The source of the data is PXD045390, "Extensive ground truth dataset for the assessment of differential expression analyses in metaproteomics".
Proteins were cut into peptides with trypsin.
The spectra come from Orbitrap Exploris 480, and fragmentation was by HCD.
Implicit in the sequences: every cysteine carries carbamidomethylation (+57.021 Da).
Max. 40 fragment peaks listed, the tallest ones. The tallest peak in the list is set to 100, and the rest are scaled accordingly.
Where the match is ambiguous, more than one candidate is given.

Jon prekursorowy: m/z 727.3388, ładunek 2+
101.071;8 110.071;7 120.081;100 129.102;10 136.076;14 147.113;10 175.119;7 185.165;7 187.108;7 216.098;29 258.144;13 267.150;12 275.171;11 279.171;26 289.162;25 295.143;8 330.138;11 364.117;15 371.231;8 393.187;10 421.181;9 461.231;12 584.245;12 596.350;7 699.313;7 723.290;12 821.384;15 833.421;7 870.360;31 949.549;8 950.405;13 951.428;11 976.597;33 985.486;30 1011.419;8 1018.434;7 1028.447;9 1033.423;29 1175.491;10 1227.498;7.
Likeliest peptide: SQNPNSANSQFFI, probability 0.75
Neutral mass: 1452.663 Da
Annotated peaks: [(279.171, "y2"), (216.098, "b2"), (330.138, "b3"), (699.313, "b7"), (1028.447, "b10"), (1175.491, "b11"), (1011.419, "b10-NH3"), (101.071, "imm Q"), (120.081, "imm F")]